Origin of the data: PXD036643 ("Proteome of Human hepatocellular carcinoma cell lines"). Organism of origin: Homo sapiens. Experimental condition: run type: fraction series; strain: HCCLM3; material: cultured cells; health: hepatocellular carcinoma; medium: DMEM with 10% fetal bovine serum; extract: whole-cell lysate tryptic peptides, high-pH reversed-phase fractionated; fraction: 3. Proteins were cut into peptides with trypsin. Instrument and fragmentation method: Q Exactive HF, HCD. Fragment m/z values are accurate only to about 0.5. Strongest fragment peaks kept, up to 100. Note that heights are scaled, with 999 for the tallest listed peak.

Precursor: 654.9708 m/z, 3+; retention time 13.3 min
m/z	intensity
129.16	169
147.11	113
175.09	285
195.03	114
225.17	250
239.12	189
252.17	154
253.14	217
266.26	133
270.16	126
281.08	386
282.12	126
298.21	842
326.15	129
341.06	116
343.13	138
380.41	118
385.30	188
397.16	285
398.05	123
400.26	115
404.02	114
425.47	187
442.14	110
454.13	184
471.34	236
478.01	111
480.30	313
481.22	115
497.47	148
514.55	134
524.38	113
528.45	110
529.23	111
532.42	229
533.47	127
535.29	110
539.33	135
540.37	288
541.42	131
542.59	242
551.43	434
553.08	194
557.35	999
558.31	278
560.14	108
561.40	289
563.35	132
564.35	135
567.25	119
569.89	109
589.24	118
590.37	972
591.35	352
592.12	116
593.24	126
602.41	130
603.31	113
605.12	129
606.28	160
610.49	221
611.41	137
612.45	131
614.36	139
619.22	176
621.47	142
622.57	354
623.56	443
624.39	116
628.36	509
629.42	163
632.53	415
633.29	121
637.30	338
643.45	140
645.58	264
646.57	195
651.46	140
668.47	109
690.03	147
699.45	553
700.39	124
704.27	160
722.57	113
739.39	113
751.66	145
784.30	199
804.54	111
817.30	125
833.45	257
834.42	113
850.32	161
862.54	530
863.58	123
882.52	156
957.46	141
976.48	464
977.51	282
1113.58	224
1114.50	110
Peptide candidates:
  C(+57.02)HVSTHQHNYAAPPSTR (99%)
Modifications: carbamidomethylation on C1
Calculated monoisotopic mass: 1961.8915 Da
Matched intensity: 38%
Bond coverage: 11 of 16
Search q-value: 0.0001
Protein's organism: Homo sapiens
Residues whose order the peaks leave open: C1-H2, S4-T5, P13-T16
Marked peaks:
175.09 → y1
270.16 → a2
298.21 → b2
397.16 → b3
539.33 → y5-H2O
551.43 → b9++
557.35 → y5
558.31 → y5 M+1
567.25 → b5-H2O
621.47 → y11++
628.36 → y6
629.42 → y6 M+1
632.53 → b10++
668.47 → b11++
690.03 → y12++
699.45 → y7
700.39 → y7 M+1
704.27 → b6-H2O or b12++
833.45 → y15++ or b7-NH3
850.32 → b7
862.54 → y8
863.58 → y8 M+1
976.48 → y9
977.51 → y9 M+1
1113.58 → y10
1114.50 → y10 M+1